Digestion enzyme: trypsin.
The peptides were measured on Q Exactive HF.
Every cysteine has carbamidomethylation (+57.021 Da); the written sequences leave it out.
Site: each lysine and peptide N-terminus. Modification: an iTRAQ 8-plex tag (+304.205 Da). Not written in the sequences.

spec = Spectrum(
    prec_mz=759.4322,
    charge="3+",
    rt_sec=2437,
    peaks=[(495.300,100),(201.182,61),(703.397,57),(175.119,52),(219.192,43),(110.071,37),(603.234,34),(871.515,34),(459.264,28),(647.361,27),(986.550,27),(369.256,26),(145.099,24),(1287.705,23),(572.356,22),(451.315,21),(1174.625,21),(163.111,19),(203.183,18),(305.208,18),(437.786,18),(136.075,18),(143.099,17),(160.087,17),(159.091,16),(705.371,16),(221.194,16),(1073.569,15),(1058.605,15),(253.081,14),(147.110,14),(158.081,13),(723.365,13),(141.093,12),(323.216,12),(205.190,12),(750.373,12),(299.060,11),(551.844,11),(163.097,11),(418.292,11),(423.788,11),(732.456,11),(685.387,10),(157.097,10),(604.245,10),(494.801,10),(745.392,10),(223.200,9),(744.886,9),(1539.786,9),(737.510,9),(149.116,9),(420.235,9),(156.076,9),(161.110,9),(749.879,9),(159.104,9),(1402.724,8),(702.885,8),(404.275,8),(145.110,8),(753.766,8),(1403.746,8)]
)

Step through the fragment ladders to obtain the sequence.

Since the precursor at m/z 759.4322 has charge 3+, its neutral mass is 2275.275 Da.

y series, reading in from the C-terminus, initial value water plus a proton (19.018):
y1 175.119: +156.101 = R
y? 459.264: +284.145 = a gap (could be F + H, or Q + R, in either order)
y? 572.356: +113.092 = L/I
y? 871.515: +299.159 = a gap (could be L/I + W, in either order)
y? 986.550: +115.035 = D
y? 1073.569: +87.019 = S
y? 1174.625: +101.056 = T
y? 1287.705: +113.080 = L/I
y? 1402.724: +115.019 = D
y? 1539.786: +137.062 = H
From the last y ion to the intact peptide (MH+): 736.50 = K(+304.21) with the terminal +304.21

So far the sequence reads KHDLTSD[299.159]L[284.145]R, with masses in place of the unread parts. L is written for L/I.

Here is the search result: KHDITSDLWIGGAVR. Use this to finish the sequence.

299.159 Da is LW, whose residues add up to 299.163.
284.145 Da is GGAV, whose residues add up to 284.148.
Calculated mass 2275.290 Da; observed 2275.275 Da.

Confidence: 0.99
Peak labels: 175.119: y1 | 459.264: y5 | 572.356: y6 | 871.515: y8 | 986.550: y9 | 1073.569: y10 | 1174.625: y11 | 1287.705: y12 | 1402.724: y13 | 1539.786: y14 | 737.510: b1 | 369.256: b1 2+ | 437.786: b2 2+ | 495.300: b3 2+ | 551.844: b4 2+ | 703.397: b7 2+ | 753.766: p-NH3 3+ | 110.071: imm H | 159.091: imm W